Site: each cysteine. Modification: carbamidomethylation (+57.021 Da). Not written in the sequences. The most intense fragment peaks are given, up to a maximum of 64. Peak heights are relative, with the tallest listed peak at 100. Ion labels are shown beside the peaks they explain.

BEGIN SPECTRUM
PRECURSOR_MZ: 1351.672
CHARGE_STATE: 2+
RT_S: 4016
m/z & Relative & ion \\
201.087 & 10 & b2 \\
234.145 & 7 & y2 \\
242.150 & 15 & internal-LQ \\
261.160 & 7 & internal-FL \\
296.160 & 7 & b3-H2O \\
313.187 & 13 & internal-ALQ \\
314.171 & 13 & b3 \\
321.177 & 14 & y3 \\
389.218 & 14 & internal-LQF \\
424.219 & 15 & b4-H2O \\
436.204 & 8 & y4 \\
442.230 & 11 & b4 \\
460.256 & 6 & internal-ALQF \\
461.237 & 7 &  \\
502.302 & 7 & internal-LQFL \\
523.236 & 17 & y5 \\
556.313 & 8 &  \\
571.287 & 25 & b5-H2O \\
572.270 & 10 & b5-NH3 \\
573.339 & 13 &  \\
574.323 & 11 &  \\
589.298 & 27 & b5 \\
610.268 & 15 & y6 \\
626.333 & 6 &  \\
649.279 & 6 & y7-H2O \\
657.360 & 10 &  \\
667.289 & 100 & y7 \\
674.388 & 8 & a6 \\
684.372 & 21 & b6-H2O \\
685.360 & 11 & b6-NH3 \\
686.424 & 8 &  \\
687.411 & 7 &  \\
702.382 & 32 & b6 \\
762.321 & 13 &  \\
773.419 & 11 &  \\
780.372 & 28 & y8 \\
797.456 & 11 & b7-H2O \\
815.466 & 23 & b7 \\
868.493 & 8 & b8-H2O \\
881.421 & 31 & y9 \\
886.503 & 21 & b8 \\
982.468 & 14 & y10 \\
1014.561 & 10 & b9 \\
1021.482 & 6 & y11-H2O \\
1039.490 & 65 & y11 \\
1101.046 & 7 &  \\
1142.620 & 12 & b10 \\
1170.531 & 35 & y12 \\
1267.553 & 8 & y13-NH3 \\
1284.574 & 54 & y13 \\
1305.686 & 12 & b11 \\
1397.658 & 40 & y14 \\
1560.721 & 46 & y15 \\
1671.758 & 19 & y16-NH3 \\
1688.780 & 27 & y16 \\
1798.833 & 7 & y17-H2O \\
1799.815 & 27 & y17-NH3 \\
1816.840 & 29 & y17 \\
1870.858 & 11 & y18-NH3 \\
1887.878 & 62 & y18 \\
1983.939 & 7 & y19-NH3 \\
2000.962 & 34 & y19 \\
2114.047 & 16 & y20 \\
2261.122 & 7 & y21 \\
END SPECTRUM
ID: EALQFLLAQQYLNMGTTIGSSDSSK
Assignment confidence: near certain
Other candidates: none
PTMs: none; Chemical formula: C117H188N30O41S; Theoretical neutral mass: 2701.3269 Da; Backbone bonds with an ion: 22 of 24; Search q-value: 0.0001; Source protein: Uncharacterized protein slr1128 (slr1128, P72655); Location: 255-279; Neutral mass: 2701.329 Da; Order taken from the database: E1-A2, S24-K25

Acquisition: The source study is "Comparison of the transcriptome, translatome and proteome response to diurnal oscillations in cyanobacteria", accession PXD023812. The sample comes from Synechocystis sp. PCC 6803 substr. GT-I. Sample details: strain: PCC 6803 substrain GT-I; material: cells; medium: BG-11; setting: turbidostat photobioreactor, artificial day-night light regime, 7% CO2. Digestion enzyme: trypsin. How were the spectra acquired? On Q Exactive HF, using HCD.